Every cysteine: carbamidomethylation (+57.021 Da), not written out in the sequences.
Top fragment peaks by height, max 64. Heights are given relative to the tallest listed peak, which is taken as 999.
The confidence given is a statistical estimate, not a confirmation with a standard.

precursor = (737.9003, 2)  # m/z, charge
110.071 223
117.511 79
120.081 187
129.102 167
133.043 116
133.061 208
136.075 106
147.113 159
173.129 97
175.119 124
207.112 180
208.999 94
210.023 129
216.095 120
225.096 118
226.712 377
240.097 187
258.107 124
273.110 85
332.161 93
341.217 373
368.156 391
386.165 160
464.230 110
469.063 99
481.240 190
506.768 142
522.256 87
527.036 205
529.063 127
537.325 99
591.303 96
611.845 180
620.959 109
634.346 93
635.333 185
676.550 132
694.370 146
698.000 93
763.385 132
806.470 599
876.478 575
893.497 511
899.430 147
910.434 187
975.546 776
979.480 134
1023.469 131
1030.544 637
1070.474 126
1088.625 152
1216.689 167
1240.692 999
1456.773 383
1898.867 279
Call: SFPLHSPVAGVAHR
P(correct): 95%
Molecular formula: C67H103N21O17
Error: +1.3 ppm
Protein: Neuralized-like protein 4 (NEURL4, Q96JN8)
Taxon: Homo sapiens
Observed mass: 1473.786 Da
Interpreted peaks: 1240.692 y12+ | 1030.544 y10+ | 806.470 y8+ | 876.478 y9-NH3+ | 893.497 y9+ | 110.071 H immonium | 120.081 F immonium | 207.112 a2+ | 611.845 y12-H2O++ | 694.370 y13++ | 506.768 y10-H2O++ | 175.119 y1+ | 332.161 b3+
Likely co-fragmented peptide: EQQIVIQSSGGLSK, 2+, precursor 737.40. Ions: 147.113 y1+ | 258.107 b2+ | 386.165 b3+ | 635.333 y7+ | 975.546 y10+ | 1088.625 y11+ | 1216.689 y12+

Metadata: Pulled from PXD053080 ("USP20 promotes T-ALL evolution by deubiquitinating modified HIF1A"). The sample was obtained from Homo sapiens. Sample details: material: cell lysate immunoprecipitate; genotype: USP20-Flag overexpression; treatment: anti-Flag (USP20-Flag) pull-down. Digestion of the proteins employed trypsin. Measured on Orbitrap Exploris 480. Processing: isotope clusters collapsed and converted to charge 1; other peaks left as measured.